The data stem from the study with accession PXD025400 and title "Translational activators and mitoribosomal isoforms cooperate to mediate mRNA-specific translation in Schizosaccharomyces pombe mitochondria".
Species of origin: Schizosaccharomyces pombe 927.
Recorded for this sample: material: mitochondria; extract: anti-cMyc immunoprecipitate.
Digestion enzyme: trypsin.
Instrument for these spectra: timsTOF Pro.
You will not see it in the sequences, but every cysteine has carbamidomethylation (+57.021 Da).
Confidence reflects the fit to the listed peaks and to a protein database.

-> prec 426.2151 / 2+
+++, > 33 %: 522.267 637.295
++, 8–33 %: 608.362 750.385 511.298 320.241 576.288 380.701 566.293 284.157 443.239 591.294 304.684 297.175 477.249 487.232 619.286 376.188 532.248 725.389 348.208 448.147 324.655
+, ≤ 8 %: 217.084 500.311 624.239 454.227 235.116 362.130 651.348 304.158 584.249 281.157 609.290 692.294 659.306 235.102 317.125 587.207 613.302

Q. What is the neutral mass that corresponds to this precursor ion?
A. That works out to 850.416 Da: (m/z − 1.00728) × 2.

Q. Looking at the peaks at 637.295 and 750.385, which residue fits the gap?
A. The step is 113.090; leucine or isoleucine (L/I) has residue mass 113.084 and matches it.

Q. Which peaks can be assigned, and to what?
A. 304.158 -> y2, 376.188 -> internal LDF, 522.267 -> y4, 619.286 -> y5-18, 637.295 -> y5, 659.306 -> b6-18, 750.385 -> y6

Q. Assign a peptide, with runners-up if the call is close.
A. TLDFAER
Probability correct: 98%

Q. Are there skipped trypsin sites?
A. No missed sites.

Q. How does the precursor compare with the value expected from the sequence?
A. Theory gives m/z 426.2165; the error is then -3.3 ppm.